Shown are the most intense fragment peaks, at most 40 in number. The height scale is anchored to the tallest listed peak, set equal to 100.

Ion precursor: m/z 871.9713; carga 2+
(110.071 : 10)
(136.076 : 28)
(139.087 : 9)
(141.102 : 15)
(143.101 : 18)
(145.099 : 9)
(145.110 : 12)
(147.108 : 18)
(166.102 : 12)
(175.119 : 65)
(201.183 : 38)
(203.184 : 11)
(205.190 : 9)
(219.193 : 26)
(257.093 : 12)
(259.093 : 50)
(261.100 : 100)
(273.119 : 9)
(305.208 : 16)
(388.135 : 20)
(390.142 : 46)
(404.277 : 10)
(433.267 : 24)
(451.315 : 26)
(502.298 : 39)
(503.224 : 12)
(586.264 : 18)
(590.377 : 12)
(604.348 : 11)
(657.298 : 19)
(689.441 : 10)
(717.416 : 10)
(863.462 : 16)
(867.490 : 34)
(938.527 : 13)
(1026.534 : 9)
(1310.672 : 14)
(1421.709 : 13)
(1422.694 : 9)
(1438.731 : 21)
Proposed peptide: [+304.2054]-QGNLYVFDVLDR, probability 0.90
Mods: an iTRAQ 8-plex tag on the N-terminus; Formula: C72[13C]7H123N20[15N]O23; Theoretical neutral mass: 1741.9306 Da; Mass error: -1.5 ppm; Intensity explained: 25%; Organism: Ctenopharyngodon idella; Measured neutral mass: 1741.928 Da; Stretches of unproven order: G2-L4, V6-D8, V9-D11
Peak assignments: 175.119 (y1), 502.298 (y4), 863.462 (y7), 1026.534 (y8), 1310.672 (y11), 433.267 (b1), 717.416 (b4), 273.119 (y2-NH3), 136.076 (imm Y)

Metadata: enzyme=trypsin. The instrument was Q Exactive.